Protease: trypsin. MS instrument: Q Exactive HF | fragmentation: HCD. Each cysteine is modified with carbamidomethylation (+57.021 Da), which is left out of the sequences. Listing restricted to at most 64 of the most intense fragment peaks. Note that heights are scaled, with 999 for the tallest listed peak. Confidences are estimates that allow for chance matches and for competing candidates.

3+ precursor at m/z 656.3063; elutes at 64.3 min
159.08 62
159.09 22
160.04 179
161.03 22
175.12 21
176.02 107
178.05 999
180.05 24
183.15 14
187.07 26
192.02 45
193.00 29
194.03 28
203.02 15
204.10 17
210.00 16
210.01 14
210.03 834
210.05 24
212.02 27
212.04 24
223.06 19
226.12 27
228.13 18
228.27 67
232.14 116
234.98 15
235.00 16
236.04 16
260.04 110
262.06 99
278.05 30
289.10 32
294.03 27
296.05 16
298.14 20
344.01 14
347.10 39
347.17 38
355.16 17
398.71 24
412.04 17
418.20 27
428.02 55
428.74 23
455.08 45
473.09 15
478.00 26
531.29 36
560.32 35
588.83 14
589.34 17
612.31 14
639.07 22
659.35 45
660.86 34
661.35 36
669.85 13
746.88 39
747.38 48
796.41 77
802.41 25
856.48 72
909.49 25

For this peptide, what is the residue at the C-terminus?
R (arginine).

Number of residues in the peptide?
The peptide is 19 residues long.

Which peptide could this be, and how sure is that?
DACQGDSGGPLLHQLAN[Deamidated]GR 99%

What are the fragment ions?
159.08,a2
175.12,y1
187.07,b2
232.14,y2
347.10,b3
347.17,y3
398.71,y7 2+
418.20,y4
531.29,y5
560.32,y10 2+
588.83,y11 2+
659.35,y6
660.86,y13 2+
661.35,y13 2+ M+1
746.88,y15 2+
747.38,y15 2+ M+1
796.41,y7
909.49,y8

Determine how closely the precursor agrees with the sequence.
Expected m/z 656.3060; deviation +0.4 ppm.

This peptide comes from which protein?
Phenoloxidase-activating factor 2 (LOC112464586, A0A6J1QYM5, Temnothorax curvispinosus), residues 399 to 417; number of other genes with the same peptide: 1.